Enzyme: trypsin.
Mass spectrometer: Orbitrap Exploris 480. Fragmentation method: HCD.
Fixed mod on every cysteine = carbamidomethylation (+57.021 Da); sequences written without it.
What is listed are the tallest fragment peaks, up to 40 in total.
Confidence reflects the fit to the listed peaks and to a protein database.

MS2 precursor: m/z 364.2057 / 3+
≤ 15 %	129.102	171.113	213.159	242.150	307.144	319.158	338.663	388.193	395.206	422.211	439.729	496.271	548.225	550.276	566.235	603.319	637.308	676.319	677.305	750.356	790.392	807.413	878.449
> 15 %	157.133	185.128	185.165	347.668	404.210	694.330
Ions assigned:
* 307.144 = y2
* 550.276 = y4
* 637.308 = y5
* 319.158 = y5^2
* 694.330 = y6
* 347.668 = y6^2
* 807.413 = y7
* 404.210 = y7^2
* 878.449 = y8
* 439.729 = y8^2
* 496.271 = y9^2
* 213.159 = b2
* 129.102 = y1-H2O
* 676.319 = y6-H2O
* 677.305 = y6-NH3
* 338.663 = y6-H2O^2
* 790.392 = y7-NH3
* 395.206 = y7-H2O^2
* 185.165 = a2
* 157.133 = int(LA-CO)
* 171.113 = int(IG)
* 185.128 = int(LA)
* 242.150 = int(AIG)
* 388.193 = int(GSSR)
Candidate peptides:
#1 VLAIGSSRCK 99%
Mods: only the fixed ones | Precursor mass error: -1.1 ppm | Explained intensity: 95% | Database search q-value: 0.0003 | Peptide ends: one end was not made by the enzyme